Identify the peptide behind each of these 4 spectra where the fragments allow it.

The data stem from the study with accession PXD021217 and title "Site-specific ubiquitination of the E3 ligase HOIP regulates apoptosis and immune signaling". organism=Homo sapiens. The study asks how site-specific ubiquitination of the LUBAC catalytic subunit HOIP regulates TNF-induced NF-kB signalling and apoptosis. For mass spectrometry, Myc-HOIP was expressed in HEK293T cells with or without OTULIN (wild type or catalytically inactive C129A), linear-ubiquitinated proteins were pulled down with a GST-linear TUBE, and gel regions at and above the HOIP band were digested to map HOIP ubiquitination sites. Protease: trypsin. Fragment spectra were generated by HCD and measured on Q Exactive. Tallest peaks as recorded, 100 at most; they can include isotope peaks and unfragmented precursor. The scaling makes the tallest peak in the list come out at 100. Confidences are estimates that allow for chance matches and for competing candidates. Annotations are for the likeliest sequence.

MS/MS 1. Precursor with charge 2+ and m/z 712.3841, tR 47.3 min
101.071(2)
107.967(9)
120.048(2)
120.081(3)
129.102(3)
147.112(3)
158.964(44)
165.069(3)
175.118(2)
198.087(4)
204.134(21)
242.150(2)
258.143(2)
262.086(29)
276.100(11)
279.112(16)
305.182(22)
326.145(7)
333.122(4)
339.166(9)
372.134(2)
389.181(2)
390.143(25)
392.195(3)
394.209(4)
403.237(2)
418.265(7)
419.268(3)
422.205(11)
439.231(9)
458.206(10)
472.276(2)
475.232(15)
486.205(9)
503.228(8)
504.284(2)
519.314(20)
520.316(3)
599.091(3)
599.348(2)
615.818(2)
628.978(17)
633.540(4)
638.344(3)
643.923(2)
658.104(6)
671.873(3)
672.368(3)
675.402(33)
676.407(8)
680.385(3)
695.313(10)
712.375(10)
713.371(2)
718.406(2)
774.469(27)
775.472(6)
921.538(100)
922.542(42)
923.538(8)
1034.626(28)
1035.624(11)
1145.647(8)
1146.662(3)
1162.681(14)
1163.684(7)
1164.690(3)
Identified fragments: y1 +K (147.11), y2 +G (204.13), y3 +T (305.18), y4 +L (418.27), y5 +T (519.31), y6 +K(+27.99) (675.40), y7 +V (774.47), y8 +F (921.54), y9 +I (1034.63), y10 +Q (1162.68), b3 +GGM(+15.99) (262.09), b4 +Q (390.14), b5 +I (503.23), y1-H2O (129.10), y10-NH3 (1145.65), b3-CH4SO (198.09), b4-CH4SO (326.15), b4-H2O (372.13), b5-CH4SO (439.23), b5-NH3 (486.21), a5 (475.23), p-CH4SO++ (680.39), QI internal (242.15), K(+27.99)T internal (258.14), M(+15.99)Q internal (276.10), GM(+15.99)Q internal (333.12), FVK(+27.99) internal (403.24), K(+27.99)TLT internal (472.28), FVK(+27.99)T internal (504.28), immonium Q (101.07), immonium F (120.08), y4 iso1 (419.27), y5 iso1 (520.32), y6 iso1 (676.41), y7 iso1 (775.47), y8 iso1 (922.54), y8 iso2 (923.54), y9 iso1 (1035.62), y10 iso1 (1163.68), y10 iso2 (1164.69)
Rank 1: GGM(+15.99)QIFVK(+27.99)TLTGK
Chance of being right: 90%
Lower-ranked matches: -
Modified residues: oxidation on M3 and formylation on K8
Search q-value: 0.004
Measured neutral mass: 1422.754 Da

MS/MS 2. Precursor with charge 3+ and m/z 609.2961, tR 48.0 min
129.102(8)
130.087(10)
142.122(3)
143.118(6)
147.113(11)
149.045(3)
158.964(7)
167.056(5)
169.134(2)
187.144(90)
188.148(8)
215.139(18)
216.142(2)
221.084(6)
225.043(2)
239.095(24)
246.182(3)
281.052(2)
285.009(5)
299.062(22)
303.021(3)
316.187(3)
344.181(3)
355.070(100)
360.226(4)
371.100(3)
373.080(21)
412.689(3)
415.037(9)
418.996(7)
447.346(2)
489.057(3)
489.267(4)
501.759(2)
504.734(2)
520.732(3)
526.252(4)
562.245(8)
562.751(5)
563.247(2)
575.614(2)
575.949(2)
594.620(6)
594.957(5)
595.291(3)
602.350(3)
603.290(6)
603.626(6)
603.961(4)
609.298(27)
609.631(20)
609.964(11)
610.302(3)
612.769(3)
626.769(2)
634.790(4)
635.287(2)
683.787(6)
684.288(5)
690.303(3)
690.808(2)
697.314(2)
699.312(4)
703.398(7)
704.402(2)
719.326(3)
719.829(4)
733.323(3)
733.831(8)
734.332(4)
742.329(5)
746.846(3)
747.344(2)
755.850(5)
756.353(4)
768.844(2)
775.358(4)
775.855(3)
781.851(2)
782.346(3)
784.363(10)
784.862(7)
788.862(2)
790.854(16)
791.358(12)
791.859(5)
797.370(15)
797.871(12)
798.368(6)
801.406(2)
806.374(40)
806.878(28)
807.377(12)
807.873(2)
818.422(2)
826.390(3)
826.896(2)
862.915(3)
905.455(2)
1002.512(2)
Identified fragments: y1 +K (147.11), y2 +V (246.18), y3 +N (360.23), y4 +E (489.27), y5 +I (602.35), y6 +T (703.40), y7 +D (818.42), y8 +S (905.46), y9 +P (1002.51), y9++ (501.76), y12++ +E(+37.95)VE (699.31), y13++ +L (755.85), y14++ +T (806.37), y15++ +I (862.92), y15+++ (575.61), b2 +TI (215.14), b3 +T (316.19), y1-H2O (129.10), y1-NH3 (130.09), y7-NH3 (801.41), y12-H2O++ (690.30), y13-H2O++ (746.85), y14-H2O++ (797.37), a2 (187.14), p-H2O+++ (603.29), p+++ (609.30), TIE internal (344.18), a2 iso1 (188.15), b2 iso1 (216.14), y15+++ iso1 (575.95), p-H2O+++ iso1 (603.63), p-H2O+++ iso2 (603.96), p+++ iso1 (609.63), p+++ iso2 (609.96), p+++ iso3 (610.30), y12-H2O++ iso1 (690.81), y6 iso1 (704.40), y13-H2O++ iso1 (747.34), y13++ iso1 (756.35), y14-H2O++ iso1 (797.87), y14-H2O++ iso2 (798.37), y14++ iso1 (806.88), y14++ iso2 (807.38), y14++ iso3 (807.87)
Rank 1: TITLEVEPSDTIENVK with a calcium ion in place of two protons (+37.947 Da); the site is not settled
Chance of being right: 90%
Lower-ranked matches: -
Measured neutral mass: 1824.866 Da

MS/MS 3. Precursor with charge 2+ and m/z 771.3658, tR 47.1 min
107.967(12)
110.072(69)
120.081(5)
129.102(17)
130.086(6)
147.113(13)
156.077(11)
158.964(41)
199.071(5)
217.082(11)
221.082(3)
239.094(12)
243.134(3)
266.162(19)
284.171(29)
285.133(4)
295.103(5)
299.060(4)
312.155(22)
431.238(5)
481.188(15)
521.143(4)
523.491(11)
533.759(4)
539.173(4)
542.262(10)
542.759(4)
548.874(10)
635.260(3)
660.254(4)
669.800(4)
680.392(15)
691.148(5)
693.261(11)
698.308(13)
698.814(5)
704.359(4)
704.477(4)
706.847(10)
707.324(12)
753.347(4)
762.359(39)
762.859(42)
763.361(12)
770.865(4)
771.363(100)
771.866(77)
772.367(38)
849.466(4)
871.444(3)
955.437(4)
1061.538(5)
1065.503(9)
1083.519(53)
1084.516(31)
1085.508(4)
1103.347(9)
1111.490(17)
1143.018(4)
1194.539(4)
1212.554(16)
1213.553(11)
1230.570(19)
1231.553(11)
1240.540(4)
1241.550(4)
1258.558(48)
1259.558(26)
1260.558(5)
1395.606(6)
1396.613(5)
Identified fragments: y1 +K (147.11), y2 +H (284.17), y3 +F (431.24), y7 (849.47), y9 +PD (1061.54), y10 +E(+21.98) (1212.55), y12++ +SL (706.85), b2 +ES (217.08), b4 +LE(+21.98) (481.19), b6 +PD (693.26), b10 (1111.49), b11 +F (1258.56), b12 +H (1395.61), b12++ (698.31), y1-H2O (129.10), y1-NH3 (130.09), y2-H2O (266.16), y10-H2O (1194.54), b2-H2O (199.07), b3-H2O (312.16), b11-H2O (1240.54), a11 (1230.57), p-H2O++ (762.36), p-NH3++ (762.86), p++ (771.36), FH internal (285.13), immonium H (110.07), immonium F (120.08), b12++ iso1 (698.81), p-NH3++ iso1 (763.36), p++ iso1 (771.87), p++ iso2 (772.37), y10 iso1 (1213.55), b11-H2O iso1 (1241.55), b11 iso1 (1259.56), b11 iso2 (1260.56), b12 iso1 (1396.61)
Rank 1: ESLEPDAYALFHK with a sodium ion in place of a proton (+21.982 Da); the site is not settled
Chance of being right: 90%
Lower-ranked matches: -
Measured neutral mass: 1540.717 Da

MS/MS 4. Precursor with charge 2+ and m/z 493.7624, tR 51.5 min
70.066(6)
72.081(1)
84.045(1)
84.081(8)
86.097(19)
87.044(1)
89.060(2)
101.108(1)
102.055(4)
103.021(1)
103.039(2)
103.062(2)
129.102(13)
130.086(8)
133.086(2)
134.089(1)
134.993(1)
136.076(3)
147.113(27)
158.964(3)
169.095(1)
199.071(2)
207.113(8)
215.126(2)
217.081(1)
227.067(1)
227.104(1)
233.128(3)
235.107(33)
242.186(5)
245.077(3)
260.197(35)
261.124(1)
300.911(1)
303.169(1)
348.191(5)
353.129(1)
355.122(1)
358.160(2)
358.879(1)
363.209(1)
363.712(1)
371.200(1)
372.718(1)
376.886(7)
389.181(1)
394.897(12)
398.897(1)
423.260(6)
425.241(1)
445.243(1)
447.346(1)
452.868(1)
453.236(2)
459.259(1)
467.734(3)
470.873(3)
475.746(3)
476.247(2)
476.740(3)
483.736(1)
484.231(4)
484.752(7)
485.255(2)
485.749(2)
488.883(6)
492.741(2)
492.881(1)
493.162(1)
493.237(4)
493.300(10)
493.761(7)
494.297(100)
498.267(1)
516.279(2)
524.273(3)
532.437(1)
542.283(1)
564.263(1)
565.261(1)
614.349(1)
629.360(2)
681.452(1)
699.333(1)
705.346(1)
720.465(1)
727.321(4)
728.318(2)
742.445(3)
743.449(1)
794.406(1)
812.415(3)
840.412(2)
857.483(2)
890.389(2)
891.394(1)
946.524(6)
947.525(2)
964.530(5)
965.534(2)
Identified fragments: -
Rank 1: no reliable match
Measured neutral mass: 985.510 Da